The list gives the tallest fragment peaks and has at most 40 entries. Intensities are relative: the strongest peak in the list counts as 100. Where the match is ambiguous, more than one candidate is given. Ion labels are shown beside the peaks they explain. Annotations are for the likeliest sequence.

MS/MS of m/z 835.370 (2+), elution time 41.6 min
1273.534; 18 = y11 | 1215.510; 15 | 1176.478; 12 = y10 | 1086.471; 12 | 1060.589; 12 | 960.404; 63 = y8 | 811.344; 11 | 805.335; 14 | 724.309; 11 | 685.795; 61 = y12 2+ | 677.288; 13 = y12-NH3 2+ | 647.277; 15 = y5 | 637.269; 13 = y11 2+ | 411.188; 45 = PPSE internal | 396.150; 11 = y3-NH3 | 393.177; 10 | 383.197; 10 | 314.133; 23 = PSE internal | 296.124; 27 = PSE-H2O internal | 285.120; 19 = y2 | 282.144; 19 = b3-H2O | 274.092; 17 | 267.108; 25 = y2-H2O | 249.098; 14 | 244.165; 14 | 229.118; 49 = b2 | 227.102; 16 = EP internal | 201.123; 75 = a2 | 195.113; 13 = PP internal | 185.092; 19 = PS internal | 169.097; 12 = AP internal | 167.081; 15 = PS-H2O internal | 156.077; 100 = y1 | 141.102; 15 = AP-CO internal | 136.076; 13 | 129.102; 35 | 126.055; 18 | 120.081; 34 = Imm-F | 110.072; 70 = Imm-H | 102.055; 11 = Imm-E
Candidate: DLAPPSEPSESFQEH, near certain
Modified residues: none
Chemical formula: C72H104N18O28
Theoretical neutral mass: 1668.7267 Da
Cleavages seen: 8 of 14
From protein: Tenascin (TNC, P24821)

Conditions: Source organism: Homo sapiens. Sample details: material: cell culture supernatant; extract: secreted protein fraction; treatment: interleukin 1-beta; method: data-dependent LC-MS/MS, Q Exactive, label-free. Fragmentation type: HCD.